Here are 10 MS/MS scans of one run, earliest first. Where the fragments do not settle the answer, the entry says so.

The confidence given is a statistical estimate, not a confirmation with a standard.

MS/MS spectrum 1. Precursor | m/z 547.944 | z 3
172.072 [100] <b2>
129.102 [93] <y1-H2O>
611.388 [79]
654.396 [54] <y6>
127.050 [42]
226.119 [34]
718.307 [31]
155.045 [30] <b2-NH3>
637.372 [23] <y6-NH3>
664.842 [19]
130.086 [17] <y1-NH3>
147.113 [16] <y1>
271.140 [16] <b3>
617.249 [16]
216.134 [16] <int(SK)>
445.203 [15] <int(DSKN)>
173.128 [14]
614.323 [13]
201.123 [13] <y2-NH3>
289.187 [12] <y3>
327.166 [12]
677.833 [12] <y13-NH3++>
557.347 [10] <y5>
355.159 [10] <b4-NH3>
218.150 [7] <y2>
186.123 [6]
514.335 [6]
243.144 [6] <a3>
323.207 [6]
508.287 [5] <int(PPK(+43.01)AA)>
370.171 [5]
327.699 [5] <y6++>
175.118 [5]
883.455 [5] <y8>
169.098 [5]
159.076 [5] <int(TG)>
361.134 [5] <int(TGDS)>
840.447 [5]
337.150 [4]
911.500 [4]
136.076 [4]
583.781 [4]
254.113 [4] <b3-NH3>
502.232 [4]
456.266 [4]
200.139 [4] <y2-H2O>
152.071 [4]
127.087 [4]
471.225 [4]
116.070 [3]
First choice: GNVTGDSKNDPPK(+43.01)AAK
How sure: low
Also possible: GNVTGDSK(+43.01)NDPPKAAK - very low

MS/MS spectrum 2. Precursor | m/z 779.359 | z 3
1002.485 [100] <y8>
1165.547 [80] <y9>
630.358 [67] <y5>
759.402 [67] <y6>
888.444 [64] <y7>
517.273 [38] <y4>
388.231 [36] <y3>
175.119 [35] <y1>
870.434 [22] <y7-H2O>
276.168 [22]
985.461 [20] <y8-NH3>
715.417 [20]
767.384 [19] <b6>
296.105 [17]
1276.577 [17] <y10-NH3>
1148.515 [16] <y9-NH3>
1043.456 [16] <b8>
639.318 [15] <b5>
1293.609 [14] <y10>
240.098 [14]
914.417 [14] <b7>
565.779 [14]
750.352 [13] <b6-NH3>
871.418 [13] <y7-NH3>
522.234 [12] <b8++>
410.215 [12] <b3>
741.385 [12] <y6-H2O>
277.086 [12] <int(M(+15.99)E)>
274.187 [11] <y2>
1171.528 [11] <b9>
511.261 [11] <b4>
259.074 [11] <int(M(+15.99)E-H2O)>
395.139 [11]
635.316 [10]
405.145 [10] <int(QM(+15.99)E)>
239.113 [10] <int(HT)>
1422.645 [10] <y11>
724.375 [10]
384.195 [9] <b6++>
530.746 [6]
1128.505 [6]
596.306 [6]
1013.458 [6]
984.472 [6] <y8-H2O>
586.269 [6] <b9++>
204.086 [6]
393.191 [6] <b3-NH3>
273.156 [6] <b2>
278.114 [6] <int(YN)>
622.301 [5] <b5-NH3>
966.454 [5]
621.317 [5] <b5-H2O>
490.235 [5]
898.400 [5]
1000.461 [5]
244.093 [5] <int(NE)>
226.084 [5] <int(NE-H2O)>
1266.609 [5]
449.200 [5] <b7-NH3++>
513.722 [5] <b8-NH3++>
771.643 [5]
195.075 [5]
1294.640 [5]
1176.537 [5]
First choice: TK(+43.01)HTQQM(+15.99)EQYNEELENVR
How sure: fairly high

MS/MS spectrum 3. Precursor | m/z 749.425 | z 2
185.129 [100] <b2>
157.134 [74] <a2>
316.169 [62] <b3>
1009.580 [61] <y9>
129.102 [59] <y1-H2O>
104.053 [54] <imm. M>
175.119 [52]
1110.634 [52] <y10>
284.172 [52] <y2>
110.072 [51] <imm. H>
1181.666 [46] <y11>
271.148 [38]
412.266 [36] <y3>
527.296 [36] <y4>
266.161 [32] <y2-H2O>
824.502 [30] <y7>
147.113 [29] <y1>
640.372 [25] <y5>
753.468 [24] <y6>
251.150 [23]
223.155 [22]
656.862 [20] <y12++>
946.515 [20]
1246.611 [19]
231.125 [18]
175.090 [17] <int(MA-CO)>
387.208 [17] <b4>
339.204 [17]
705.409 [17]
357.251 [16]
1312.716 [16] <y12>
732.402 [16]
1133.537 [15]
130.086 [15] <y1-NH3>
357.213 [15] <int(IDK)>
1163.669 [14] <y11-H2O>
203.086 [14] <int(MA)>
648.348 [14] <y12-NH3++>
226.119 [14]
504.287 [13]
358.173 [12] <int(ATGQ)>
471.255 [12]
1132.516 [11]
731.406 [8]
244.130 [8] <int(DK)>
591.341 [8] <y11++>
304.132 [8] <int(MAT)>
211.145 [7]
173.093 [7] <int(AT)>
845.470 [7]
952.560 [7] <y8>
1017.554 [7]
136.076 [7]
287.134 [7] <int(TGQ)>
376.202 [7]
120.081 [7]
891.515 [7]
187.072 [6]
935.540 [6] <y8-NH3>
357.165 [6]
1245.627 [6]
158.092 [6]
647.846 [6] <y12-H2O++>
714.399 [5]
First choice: ALMATGQALIDKHK at M+1
How sure: fairly high

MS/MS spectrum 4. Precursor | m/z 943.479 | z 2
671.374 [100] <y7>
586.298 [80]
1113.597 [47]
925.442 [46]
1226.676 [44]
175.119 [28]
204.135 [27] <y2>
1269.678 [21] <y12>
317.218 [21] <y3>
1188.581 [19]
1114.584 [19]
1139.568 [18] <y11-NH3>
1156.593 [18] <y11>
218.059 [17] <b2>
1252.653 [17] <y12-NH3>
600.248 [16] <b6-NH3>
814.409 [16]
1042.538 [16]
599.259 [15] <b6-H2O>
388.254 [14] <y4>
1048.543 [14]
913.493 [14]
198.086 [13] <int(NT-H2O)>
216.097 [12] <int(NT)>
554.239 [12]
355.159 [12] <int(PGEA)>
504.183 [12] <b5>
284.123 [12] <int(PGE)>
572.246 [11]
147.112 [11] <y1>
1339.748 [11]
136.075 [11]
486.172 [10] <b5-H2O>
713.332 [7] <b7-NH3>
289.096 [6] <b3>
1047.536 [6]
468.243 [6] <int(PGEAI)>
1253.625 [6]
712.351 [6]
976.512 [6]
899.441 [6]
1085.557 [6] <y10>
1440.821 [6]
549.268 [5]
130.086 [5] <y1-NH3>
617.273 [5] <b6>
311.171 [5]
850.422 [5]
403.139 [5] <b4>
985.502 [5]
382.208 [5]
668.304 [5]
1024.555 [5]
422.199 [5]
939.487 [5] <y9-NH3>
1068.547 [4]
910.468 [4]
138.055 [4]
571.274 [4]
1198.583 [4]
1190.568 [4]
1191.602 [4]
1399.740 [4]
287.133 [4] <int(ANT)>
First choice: GC(+57.02)ANTIIAENK(+43.01)PGEAIGK
How sure: fairly high

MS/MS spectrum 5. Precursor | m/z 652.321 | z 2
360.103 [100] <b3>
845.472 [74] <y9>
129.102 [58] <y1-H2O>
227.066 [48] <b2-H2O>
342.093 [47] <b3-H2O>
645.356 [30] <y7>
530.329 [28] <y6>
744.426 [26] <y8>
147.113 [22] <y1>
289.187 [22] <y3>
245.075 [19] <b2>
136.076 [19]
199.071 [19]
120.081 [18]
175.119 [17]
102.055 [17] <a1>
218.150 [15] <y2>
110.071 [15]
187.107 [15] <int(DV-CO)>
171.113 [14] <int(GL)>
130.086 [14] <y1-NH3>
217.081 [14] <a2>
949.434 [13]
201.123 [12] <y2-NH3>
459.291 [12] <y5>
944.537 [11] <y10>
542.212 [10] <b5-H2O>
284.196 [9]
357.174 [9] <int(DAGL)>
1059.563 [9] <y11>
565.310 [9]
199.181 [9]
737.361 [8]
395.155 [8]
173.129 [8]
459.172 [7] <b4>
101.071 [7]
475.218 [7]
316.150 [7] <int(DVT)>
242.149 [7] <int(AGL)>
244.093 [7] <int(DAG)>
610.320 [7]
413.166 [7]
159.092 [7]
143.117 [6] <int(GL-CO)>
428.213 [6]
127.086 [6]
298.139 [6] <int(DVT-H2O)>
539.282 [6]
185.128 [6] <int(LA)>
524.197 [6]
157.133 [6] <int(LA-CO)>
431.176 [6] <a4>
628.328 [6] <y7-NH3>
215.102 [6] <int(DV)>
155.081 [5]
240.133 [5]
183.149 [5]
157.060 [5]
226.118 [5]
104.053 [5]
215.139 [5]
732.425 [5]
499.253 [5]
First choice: (+42.01)-SDDVTVDAGLAAK
How sure: fairly high

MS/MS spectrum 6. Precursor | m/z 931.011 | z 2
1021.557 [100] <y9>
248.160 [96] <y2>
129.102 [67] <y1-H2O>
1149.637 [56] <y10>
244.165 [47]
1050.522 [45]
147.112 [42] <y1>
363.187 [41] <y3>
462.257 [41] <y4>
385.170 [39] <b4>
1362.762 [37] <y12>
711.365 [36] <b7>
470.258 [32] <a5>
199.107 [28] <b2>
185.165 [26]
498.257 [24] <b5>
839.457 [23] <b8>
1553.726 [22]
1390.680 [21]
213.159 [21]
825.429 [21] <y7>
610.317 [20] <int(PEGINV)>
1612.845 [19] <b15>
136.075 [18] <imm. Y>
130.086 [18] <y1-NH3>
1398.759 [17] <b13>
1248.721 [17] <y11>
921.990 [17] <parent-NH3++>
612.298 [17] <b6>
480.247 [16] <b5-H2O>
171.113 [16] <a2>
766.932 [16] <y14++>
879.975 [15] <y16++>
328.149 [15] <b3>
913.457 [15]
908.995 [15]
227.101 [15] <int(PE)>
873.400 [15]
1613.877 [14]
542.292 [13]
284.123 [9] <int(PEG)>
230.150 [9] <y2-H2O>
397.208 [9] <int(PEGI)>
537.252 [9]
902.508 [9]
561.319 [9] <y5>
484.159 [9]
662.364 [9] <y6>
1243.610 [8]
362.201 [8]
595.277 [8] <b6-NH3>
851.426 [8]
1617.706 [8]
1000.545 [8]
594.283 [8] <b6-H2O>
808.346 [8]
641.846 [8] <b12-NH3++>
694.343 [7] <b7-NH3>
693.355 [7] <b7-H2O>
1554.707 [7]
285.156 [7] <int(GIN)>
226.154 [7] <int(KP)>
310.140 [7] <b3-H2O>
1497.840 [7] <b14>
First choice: TPEGINVKPVYTVVDTK at M+1
How sure: high

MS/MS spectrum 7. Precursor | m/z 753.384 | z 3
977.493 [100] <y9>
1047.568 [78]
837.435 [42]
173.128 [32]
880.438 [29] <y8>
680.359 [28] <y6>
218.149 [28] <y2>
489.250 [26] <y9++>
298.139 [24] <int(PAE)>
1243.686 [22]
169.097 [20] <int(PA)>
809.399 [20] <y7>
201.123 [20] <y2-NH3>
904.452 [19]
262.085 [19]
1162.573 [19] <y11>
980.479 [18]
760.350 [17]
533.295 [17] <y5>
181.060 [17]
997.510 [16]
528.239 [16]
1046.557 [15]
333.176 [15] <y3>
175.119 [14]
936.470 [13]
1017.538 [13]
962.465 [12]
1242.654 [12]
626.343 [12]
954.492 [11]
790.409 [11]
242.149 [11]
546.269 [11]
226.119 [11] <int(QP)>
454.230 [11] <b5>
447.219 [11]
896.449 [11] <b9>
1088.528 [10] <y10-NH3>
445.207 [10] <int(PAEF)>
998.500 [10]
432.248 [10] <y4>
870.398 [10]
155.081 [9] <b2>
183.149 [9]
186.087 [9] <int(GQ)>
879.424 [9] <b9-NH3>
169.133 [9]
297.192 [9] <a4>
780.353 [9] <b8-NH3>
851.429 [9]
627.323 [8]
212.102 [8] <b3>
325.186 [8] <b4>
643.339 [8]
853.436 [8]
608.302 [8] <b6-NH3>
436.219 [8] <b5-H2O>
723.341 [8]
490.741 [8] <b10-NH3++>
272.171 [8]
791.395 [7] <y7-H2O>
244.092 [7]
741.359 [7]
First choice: GPGLEK(+43.01)DGVTVGQPAEFTVDAK
How sure: fairly high

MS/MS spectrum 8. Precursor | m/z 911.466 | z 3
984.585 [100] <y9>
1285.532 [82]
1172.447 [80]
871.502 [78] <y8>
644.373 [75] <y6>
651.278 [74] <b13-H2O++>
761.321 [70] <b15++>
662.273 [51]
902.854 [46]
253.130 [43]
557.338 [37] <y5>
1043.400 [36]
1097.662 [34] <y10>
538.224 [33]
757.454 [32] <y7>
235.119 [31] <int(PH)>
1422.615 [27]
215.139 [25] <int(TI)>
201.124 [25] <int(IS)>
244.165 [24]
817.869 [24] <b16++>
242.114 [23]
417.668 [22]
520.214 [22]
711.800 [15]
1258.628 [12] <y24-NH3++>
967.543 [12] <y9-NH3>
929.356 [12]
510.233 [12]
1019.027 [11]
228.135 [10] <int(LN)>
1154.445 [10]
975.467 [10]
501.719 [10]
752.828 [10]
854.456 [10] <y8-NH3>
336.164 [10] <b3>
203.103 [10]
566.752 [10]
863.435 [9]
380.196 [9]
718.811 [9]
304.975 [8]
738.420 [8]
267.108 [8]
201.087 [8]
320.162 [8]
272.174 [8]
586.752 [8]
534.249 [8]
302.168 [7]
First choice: TPHGQGAHMDVSTSDLILNISPATIR at M+1
How sure: fairly high

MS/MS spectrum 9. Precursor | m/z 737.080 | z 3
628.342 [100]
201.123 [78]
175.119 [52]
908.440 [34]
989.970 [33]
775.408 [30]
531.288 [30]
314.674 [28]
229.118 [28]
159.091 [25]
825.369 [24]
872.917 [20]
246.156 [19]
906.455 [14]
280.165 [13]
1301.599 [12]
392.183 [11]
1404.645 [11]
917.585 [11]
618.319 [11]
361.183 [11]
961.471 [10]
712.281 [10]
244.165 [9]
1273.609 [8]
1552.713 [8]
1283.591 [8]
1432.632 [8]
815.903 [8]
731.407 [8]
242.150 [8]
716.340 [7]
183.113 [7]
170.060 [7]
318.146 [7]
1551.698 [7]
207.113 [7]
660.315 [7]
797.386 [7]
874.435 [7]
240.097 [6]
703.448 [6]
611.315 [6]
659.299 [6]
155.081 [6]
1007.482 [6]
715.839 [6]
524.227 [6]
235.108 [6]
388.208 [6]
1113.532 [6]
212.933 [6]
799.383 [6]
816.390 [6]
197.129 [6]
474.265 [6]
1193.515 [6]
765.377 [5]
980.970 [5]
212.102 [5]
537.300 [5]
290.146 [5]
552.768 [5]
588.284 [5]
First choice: not identified

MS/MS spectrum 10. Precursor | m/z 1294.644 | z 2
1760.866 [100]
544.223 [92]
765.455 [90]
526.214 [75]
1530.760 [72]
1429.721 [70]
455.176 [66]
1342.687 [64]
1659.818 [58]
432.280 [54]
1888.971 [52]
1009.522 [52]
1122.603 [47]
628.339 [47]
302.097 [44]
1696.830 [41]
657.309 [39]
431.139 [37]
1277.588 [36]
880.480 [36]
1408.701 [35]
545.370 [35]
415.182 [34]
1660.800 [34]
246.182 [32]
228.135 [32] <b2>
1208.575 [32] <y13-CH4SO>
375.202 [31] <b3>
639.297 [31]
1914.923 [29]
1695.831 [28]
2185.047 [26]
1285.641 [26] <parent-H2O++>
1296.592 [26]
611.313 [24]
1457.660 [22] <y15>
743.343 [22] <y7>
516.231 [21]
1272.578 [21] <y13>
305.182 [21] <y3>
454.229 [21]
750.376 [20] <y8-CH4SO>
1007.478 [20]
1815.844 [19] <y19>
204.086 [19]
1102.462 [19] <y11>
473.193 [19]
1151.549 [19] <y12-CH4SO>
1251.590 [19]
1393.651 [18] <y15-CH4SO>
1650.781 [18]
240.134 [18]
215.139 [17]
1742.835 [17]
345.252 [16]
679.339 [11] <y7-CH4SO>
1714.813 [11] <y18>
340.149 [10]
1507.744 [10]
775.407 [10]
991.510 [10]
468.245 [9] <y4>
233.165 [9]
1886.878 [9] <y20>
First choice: LNFIDVATGSLGQGLGC(+57.02)AAGM(+15.99)AYTGK
How sure: fairly high

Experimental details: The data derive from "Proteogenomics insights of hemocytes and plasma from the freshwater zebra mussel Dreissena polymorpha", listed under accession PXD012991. Taxon: Dreissena polymorpha. Enzymatic digestion was performed using trypsin. The peptides were measured on Q Exactive.